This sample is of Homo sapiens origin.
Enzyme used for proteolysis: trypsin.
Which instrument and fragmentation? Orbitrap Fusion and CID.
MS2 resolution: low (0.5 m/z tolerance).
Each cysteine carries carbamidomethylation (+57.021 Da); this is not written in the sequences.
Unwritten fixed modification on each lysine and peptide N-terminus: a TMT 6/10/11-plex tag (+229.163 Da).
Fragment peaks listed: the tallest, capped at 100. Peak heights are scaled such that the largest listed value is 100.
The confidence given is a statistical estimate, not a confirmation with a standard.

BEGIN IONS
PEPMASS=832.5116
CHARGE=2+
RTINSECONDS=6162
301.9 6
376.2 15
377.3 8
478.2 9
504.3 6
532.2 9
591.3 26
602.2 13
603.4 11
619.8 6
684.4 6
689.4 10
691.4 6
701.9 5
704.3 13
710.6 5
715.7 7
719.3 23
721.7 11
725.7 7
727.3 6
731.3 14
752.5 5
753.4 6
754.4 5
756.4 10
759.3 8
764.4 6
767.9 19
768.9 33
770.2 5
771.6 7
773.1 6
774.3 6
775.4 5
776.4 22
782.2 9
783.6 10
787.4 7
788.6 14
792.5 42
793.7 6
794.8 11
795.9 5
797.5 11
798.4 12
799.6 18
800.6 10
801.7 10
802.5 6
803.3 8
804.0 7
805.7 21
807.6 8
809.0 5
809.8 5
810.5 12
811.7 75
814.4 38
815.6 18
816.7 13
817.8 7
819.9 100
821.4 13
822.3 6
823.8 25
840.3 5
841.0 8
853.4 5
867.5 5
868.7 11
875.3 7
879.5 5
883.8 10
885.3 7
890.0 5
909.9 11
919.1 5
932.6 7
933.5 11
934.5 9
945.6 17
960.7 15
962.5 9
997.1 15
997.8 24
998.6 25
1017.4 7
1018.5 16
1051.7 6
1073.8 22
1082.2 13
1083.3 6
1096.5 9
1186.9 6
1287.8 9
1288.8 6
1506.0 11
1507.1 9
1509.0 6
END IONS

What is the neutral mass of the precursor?
Using (m/z − 1.00728) × 2, the mass is 1663.009 Da.

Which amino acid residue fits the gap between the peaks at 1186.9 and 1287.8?
It works out to 100.9, which fits threonine (T) (residue mass 101.0).

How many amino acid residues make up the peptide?
10 residues in total.

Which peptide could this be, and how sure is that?
FTIQLQLSQK
Posterior probability: 99%

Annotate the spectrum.
376.2: y1
478.2: b2
504.3: y2
591.3: y3 or b3
691.4: a4
704.3: y4
719.3: b4
814.4: b5-H2O
815.6: b5-H2O 13C
823.8: parent-H2O++
932.6: a6
945.6: y6
960.7: b6
1073.8: b7 or y7
1186.9: y8
1287.8: y9